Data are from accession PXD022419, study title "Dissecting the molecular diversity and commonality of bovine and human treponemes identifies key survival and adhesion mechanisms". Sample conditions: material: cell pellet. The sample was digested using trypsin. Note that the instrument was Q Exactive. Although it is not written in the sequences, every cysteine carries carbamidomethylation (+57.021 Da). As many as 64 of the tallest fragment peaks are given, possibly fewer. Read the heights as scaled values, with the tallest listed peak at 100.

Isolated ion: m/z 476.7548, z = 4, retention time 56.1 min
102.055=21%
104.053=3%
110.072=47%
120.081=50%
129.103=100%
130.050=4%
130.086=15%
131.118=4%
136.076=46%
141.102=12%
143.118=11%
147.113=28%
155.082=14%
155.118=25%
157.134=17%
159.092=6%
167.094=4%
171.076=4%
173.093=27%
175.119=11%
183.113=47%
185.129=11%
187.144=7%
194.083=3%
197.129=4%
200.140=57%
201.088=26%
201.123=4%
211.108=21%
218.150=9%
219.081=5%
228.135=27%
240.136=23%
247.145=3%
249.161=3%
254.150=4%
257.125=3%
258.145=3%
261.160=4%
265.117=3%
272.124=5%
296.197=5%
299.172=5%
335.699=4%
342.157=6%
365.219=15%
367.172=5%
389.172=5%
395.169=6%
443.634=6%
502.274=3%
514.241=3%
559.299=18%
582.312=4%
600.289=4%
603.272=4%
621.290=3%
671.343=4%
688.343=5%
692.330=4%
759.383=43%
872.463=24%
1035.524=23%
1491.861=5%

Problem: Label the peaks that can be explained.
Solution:
mz,ion
147.113,y1+ +K
218.150,y2+ +A
365.219,y3+ +F
183.113,y3++
502.274,y4+ +H
559.299,y5+ +G
688.343,y6+ +E
759.383,y7+ +A
872.463,y8+ +I
1035.524,y9+ +Y
582.312,y10++ +K
228.135,b2+ +LN
129.103,y1-H2O+
130.086,y1-NH3+
201.123,y2-NH3+
211.108,b2-NH3+
200.140,a2+
157.134,internal IA-CO
173.093,internal AE-CO
185.129,internal IA
201.088,internal AE
240.136,internal EK-H2O
258.145,internal EK
272.124,internal AEA
299.172,internal NIA
342.157,internal GHF
395.169,internal AEGH
102.055,immonium E
110.072,immonium H
120.081,immonium F
136.076,immonium Y

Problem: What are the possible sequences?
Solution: {"LNIAEAEKYIAEGHFAK": "confident, 99%"}

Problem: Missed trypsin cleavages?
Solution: Yes, 1: after K8.